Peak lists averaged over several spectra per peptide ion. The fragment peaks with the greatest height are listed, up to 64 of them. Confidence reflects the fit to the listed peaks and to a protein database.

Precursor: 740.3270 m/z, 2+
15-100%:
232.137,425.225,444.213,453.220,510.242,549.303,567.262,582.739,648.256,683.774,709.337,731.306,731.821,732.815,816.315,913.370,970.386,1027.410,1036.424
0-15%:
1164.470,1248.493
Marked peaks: 232.14: y2 +GR, 444.21: y4 +PD, 816.32: y7 +PC(+57.02)D, 913.37: y8 +P, 970.39: y9 +G, 1027.41: y10 +G, 1164.47: y11 +H, 582.74: y11++, 648.26: y12++ +M, 683.77: y13++ +A, 453.22: b4, 510.24: b5 +G, 567.26: b6 +G, 1036.42: b10, 1248.49: b12 +PD, 425.23: a4, 731.31: parent-H2O++
Candidate sequences:
  IAMHGGPPC(+57.02)DPDGR (confidence 99%)
Elemental formula: C60H94N20O20S2
Bond coverage: 9 of 13
Order not fixed by the main ion series: P8-D10, P11-D12, G13-R14

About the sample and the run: The sample derives from Zea mays. Acquired with CID fragmentation.